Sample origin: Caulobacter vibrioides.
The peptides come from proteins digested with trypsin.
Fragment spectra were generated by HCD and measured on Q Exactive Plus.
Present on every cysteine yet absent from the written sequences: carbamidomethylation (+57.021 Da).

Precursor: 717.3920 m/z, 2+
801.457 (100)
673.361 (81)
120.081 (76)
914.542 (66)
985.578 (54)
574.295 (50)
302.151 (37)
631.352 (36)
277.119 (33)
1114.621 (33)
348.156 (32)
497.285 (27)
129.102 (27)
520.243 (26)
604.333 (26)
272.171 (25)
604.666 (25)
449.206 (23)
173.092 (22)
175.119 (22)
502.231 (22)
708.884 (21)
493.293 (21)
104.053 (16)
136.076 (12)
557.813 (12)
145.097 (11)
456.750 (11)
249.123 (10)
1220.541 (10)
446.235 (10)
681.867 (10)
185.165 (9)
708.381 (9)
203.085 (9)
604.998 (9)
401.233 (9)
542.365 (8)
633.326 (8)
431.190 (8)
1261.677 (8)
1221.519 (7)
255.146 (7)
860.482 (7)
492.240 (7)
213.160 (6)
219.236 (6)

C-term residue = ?
Arginine [R].

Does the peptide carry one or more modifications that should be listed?
No, none to report.

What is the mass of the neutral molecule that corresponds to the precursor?
From (m/z − 1.00728) × 2 we get 1432.769 Da.

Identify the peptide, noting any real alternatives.
1. ATFEALKVQSSPR - 0.99

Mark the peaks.
120.081 Imm-F; 145.097 a2; 173.092 b2; 175.119 y1; 249.123 int. TF; 255.146 y2-NH3; 272.171 y2; 277.119 int. FE; 302.151 b3-H2O; 348.156 int. FEA; 401.233 y7++; 431.190 b4-H2O; 446.235 y4; 449.206 b4; 493.293 y9++; 502.231 b5-H2O; 520.243 b5; 557.813 y10++; 574.295 y5; 631.352 y11++; 633.326 b6; 673.361 y6; 681.867 y12++; 708.381 prec-H2O++; 708.884 prec-NH3++; 801.457 y7; 860.482 b8; 914.542 y8; 985.578 y9; 1114.621 y10; 1261.677 y11